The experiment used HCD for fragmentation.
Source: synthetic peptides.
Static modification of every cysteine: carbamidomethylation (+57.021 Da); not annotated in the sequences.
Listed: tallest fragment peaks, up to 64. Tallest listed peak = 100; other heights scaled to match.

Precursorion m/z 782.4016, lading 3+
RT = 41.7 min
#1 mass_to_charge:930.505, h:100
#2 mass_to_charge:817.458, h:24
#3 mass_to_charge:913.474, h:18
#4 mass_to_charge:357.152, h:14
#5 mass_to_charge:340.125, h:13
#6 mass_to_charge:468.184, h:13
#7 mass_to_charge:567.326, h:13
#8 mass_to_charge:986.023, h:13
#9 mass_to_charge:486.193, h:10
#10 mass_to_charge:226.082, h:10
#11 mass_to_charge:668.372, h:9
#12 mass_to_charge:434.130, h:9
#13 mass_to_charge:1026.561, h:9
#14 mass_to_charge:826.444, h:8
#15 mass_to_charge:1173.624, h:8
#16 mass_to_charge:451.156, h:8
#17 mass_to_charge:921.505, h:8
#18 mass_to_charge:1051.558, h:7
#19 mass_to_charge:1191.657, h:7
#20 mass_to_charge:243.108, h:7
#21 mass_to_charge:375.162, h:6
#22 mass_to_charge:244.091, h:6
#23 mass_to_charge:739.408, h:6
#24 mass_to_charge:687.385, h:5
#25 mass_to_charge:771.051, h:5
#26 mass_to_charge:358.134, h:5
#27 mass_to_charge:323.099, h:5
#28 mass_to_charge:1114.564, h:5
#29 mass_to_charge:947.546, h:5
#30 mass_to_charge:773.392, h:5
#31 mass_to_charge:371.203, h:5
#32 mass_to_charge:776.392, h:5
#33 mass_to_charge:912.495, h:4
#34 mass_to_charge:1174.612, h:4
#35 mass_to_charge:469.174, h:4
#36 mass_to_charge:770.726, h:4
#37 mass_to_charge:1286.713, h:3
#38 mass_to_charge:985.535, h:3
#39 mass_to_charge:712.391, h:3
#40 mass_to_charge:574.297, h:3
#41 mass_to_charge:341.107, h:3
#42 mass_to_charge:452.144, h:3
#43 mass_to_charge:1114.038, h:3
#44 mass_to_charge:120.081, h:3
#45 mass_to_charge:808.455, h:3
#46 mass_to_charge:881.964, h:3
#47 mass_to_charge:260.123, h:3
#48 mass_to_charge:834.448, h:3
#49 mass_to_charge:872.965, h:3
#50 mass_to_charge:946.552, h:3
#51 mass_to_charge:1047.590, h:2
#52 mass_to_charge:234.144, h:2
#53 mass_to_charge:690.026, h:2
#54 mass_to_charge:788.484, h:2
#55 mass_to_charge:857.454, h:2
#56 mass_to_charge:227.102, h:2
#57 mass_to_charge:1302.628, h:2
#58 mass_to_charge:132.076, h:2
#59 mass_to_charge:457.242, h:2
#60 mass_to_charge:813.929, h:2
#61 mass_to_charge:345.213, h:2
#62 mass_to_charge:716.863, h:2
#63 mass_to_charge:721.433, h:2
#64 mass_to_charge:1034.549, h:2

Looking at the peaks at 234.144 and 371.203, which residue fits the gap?
The gap comes to 137.059. The residue that fits is histidine (H), residue mass 137.059.

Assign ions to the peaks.
234.144 (y2+ +SK); 371.203 (y3+ +H); 567.326 (y5+ +PV); 668.372 (y6+ +T); 739.408 (y7+ +A); 826.444 (y8+ +S); 913.474 (y9+ +S); 457.242 (y9++); 1026.561 (y10+ +L); 1173.624 (y11+ +F); 1286.713 (y12+ +L); 712.391 (y13++ +H); 817.458 (y15++ +PL); 881.964 (y16++ +E); 930.505 (y17++ +P); 1051.558 (y19++ +NQ); 244.091 (b2+ +EN); 358.134 (b3+ +N); 486.193 (b4+ +Q); 716.863 (b12++); 808.455 (y15-H2O++); 872.965 (y16-H2O++); 921.505 (y17-H2O++); 985.535 (y18-H2O++); 986.023 (y18-NH3++); 226.082 (b2-H2O+); 340.125 (b3-H2O+); 341.107 (b3-NH3+); 468.184 (b4-H2O+); 469.174 (b4-NH3+); 1302.628 (b11-NH3+); 776.392 (p-H2O+++); 227.102 (int. PE); 243.108 (int. NQ); 260.123 (int. SAT); 357.152 (int. NNQ); 574.297 (int. PEPLH); 687.385 (int. PEPLHL); 120.081 (F immonium)

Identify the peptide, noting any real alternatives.
#1 ENNQPEPLHLFLSSATPVHSK - secure, 99%

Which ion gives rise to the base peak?
What appears at m/z 930.505 is y17++, namely the last 17 residues (PEPLHLFLSSATPVHSK), charge 2+.

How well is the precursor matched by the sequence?
Computed m/z 782.4010, giving +0.8 ppm error.

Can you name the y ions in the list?
y2, y3, y5, y6, y7, y8, y9, y10, y11, y12, y13, y15, y16, y17 and y19.